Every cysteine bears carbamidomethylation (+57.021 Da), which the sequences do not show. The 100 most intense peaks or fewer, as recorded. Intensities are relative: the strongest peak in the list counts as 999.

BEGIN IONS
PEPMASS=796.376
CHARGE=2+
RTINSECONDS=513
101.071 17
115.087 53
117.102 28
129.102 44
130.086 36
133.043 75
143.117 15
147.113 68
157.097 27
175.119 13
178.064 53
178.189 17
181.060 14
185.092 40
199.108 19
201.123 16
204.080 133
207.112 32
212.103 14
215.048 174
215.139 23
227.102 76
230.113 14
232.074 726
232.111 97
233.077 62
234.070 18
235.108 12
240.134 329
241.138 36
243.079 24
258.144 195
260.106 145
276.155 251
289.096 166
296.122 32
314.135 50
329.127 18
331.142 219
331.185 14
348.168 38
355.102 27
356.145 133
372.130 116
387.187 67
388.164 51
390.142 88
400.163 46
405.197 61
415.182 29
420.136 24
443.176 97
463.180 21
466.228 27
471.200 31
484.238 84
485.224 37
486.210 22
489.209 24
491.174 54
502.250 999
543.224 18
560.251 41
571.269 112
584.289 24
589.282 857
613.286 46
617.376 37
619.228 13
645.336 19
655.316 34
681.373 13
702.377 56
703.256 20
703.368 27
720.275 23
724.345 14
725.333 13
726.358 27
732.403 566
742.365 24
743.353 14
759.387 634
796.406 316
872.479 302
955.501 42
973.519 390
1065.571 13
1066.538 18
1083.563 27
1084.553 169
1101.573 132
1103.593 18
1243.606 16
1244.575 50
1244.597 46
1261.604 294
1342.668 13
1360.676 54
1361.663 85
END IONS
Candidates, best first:
* ACVCQTLGISPEEK, 99%
Elemental formula: C65H110N18O24S2 | Theoretical neutral mass: 1590.7382 Da | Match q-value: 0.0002
Fragment ions: 147.113 is y1, 276.155 is y2, 405.197 is y3, 502.250 is y4, 589.282 is y5, 759.387 is y7, 872.479 is y8, 973.519 is y9, 1101.573 is y10, 1261.604 is y11, 1360.676 is y12, 232.074 is b2, 331.142 is b3, 491.174 is b4, 619.228 is b5, 720.275 is b6, 129.102 is y1-H2O, 130.086 is y1-NH3, 258.144 is y2-H2O, 387.187 is y3-H2O, 484.238 is y4-H2O, 485.224 is y4-NH3, 571.269 is y5-H2O, 742.365 is y7-NH3, 955.501 is y9-H2O, 1083.563 is y10-H2O, 1084.553 is y10-NH3, 1243.606 is y11-H2O, 1244.575 is y11-NH3, 1342.668 is y12-H2O, 703.256 is b6-NH3, 204.080 is a2, 463.180 is a4, 157.097 is int(SP-CO), 185.092 is int(SP), 199.108 is int(PE-CO), 201.123 is int(IS), 212.103 is int(QT-H2O), 215.139 is int(TL), 227.102 is int(PE), 230.113 is int(QT), 232.111 is int(CV-CO), 260.106 is int(CV), 289.096 is int(CQ), 296.122 is int(SPE-H2O), 314.135 is int(SPE), 356.145 is int(PEE), 372.130 is int(CQT-H2O), 388.164 is int(VCQ), 390.142 is int(CQT), 420.136 is int(CVC), 443.176 is int(SPEE), 489.209 is int(VCQT), 101.071 is Imm-Q, 133.043 is Imm-C(cam), 233.077 is b2 13C

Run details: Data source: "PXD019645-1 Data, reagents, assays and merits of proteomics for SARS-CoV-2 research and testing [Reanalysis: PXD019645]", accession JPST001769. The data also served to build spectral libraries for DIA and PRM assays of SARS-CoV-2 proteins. Peptides were produced with trypsin as the protease. MS/MS acquired on Orbitrap Fusion Lumos.